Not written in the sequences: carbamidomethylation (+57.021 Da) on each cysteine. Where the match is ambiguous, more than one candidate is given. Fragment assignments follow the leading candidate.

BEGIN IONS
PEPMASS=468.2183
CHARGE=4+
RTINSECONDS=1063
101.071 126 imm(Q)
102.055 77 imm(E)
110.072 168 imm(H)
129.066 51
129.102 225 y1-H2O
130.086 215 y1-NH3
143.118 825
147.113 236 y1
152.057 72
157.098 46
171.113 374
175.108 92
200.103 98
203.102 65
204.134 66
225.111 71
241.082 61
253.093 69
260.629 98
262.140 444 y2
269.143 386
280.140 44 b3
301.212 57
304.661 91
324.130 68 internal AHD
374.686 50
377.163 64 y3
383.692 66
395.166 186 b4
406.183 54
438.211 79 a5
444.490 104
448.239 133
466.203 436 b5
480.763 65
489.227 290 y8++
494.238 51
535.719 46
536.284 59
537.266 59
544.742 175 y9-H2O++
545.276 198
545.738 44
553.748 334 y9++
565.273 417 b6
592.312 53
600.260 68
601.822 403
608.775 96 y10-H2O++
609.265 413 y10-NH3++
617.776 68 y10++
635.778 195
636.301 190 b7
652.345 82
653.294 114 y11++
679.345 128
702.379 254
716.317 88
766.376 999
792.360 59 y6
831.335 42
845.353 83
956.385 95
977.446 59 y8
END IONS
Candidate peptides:
1) AAHDAVAQEGQCRVDDK 99%
Calculated monoisotopic mass: 1868.8435 Da
Error: +0.3 ppm
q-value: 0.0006
Organism: Homo sapiens
Neutral mass: 1868.844 Da
Order not fixed by the main ion series: A1-H3, G10-Q11, C12-V14

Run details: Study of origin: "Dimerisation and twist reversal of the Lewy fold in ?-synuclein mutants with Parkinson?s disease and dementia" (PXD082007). Source organism: Homo sapiens. Sample conditions: material: brain; extract: sarkosyl-insoluble fraction; method: label-free LC-MS/MS, Q Exactive Plus. Cleavage enzyme: trypsin. Peptides were fragmented with HCD.